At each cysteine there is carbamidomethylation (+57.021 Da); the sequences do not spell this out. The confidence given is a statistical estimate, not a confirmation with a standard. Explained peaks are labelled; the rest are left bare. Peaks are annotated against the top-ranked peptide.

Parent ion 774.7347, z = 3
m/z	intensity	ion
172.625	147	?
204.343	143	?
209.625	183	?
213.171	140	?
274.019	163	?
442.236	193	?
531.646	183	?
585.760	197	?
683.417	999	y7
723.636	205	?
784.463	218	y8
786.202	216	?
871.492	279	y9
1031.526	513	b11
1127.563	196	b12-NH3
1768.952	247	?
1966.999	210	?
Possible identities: {"STFATPGVNVGLFCSTPAVAIGR": "60%"}

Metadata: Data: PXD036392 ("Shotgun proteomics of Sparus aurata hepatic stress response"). Species: Sparus aurata. Sample conditions: material: liver; trial: net handling; time: 45 days. Proteins were digested with trypsin. Data acquired on Q Exactive.